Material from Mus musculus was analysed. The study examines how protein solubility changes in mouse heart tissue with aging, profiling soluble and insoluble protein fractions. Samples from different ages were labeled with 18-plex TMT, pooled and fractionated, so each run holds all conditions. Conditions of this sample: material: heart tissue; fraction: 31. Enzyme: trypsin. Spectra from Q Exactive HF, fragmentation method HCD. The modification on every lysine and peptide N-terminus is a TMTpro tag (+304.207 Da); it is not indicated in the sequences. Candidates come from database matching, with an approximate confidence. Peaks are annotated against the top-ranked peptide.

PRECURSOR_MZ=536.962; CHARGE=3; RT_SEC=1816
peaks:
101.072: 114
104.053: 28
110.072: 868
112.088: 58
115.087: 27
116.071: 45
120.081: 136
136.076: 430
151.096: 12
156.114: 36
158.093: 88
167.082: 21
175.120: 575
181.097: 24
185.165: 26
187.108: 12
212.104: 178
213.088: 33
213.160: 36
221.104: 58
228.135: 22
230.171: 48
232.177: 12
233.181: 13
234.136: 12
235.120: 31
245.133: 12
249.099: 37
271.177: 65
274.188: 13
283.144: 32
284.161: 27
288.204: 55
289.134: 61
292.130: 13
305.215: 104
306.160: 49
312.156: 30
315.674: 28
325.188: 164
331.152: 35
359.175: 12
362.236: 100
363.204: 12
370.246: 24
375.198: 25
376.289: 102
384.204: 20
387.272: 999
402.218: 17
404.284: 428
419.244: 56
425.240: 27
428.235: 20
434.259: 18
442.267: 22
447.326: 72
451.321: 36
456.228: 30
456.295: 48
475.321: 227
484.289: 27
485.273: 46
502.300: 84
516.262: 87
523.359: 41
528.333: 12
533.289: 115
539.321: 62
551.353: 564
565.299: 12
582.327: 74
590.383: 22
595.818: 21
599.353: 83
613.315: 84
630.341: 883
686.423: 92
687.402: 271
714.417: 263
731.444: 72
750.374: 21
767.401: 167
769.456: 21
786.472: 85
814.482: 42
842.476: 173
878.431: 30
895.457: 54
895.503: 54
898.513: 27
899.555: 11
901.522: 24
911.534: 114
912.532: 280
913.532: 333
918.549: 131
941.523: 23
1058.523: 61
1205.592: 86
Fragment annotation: [(175.120, "y1"), (306.160, "y2"), (419.244, "y3"), (533.289, "y4"), (630.341, "y5"), (315.674, "y5++"), (767.401, "y6"), (384.204, "y6++"), (895.457, "y7"), (1058.523, "y8"), (1205.592, "y9"), (404.284, "b1"), (551.353, "b2"), (714.417, "b3"), (842.476, "b4"), (595.818, "b7++"), (158.093, "y1-NH3"), (289.134, "y2-NH3"), (402.218, "y3-NH3"), (516.262, "y4-NH3"), (613.315, "y5-NH3"), (750.374, "y6-NH3"), (878.431, "y7-NH3"), (376.289, "a1"), (523.359, "a2"), (686.423, "a3"), (814.482, "a4"), (212.104, "internal PN"), (228.135, "internal NL"), (235.120, "internal HP"), (245.133, "internal LM"), (292.130, "internal YQ"), (325.188, "internal PNL"), (359.175, "internal NLM"), (456.228, "internal PNLM"), (101.072, "Imm-Q"), (104.053, "Imm-M"), (110.072, "Imm-H"), (112.088, "Imm-R-NH3"), (120.081, "Imm-F"), (136.076, "Imm-Y"), (305.215, "intact tag")]
Likeliest peptide: VFYQHPNLMR
Probability correct: 99%
PTMs: only the fixed ones | Calculated mass: 1607.8567 Da | Explained intensity: 60% | Observed mass: 1607.864 Da